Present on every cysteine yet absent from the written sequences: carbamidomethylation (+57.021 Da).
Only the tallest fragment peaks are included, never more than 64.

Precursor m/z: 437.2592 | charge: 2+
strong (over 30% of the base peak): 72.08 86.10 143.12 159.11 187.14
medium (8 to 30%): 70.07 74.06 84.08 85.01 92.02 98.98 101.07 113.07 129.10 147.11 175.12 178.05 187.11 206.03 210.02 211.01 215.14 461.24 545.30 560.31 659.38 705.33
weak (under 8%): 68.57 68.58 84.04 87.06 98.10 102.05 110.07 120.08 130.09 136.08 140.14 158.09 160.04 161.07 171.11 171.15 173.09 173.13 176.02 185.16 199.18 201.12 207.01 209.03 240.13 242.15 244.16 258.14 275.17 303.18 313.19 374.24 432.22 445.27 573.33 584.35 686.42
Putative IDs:
1. SVLQAVQK isolated at M+1 - high, 85%
2. TLVVTANR - very low, 10%
The fragments do not clearly separate these candidates.
Mods: none
Chemical formula: C38H69N11O12
Monoisotopic mass: 871.5127 Da
Share of listed intensity explained: 41%
Cleavages seen: 6 of 7
Order not shown by the fragments: S1-V2
Labelled peaks for the first candidate:
72.08,imm(V)
84.04,imm(Q-NH3)
84.08,imm(K-NH3)
86.10,imm(L/I)
101.07,imm(Q)
129.10,y1-H2O+
130.09,y1-NH3+
147.11,y1+
159.11,a2+
187.11,b2+
258.14,y2-NH3+
275.17,y2+
313.19,internal LQA
374.24,y3+
445.27,y4+
573.33,y5+
686.42,y6+

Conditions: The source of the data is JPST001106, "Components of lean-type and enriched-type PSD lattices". Sample details: organism: Rattus norvegicus. Protease used: trypsin. Tandem mass spectra were obtained on Q Exactive by means of HCD fragmentation.